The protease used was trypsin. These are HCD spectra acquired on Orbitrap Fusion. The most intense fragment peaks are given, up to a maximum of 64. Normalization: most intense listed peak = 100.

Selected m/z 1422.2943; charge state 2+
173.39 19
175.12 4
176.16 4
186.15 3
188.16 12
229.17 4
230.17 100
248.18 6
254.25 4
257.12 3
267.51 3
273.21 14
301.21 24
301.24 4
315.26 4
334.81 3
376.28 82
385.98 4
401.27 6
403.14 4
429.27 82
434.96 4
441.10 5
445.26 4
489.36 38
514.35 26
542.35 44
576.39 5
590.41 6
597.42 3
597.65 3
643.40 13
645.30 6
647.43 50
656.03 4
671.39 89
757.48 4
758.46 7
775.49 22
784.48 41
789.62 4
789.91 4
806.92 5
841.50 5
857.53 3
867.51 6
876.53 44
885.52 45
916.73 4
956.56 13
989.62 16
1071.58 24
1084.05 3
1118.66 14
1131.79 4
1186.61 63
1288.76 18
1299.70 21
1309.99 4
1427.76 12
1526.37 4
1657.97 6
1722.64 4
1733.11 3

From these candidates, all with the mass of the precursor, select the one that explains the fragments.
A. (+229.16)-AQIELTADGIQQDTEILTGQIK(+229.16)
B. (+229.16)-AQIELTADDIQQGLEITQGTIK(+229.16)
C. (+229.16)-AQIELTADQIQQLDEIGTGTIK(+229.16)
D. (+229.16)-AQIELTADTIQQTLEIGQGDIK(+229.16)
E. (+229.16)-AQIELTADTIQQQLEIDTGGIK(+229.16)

It's B: (+229.16)-AQIELTADDIQQGLEITQGTIK(+229.16).

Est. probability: 99%
Annotation:
230.17 intact tag
671.39 b4
376.28 y1
429.27 b2
1186.61 b9
647.43 y4
885.52 b6
876.53 y6
542.35 b3
784.48 b5
489.36 y2
514.35 a3
301.21 b1
1071.58 b8
775.49 y5
1299.70 b10
1288.76 y10
989.62 y7
273.21 a1
1118.66 y8
956.56 b7
643.40 a4
1427.76 b11
758.46 y5-NH3
401.27 a2
590.41 y3
867.51 b6-H2O
1657.97 y13
403.14 internal-TADD
857.53 a6
257.12 internal-QQ